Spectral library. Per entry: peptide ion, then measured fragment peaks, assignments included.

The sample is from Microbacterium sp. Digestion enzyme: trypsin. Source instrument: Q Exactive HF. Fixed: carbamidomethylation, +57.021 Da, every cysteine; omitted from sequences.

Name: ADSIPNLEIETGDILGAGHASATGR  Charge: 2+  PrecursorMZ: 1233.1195
175.1183|179(y1) 187.0706|154(b2) 212.1031|698(internal PN)
213.0615|248 256.0925|301(b3-H2O) 274.1029|575(b3)
325.1867|246(internal IPN) 333.1874|238(y3) 433.0276|174
454.2298|565(internal PNLE) 491.2550|295(y5) 529.3115|679
756.3814|530 884.4449|323 885.4307|249
997.5167|706(y11) 1110.5972|311(y12) 1282.6670|293
1384.6885|296 1512.7349|286(y16) 1625.8088|233(y17)
1626.8274|642 1755.8464|533 2080.0381|1000
Posterior probability: 0.99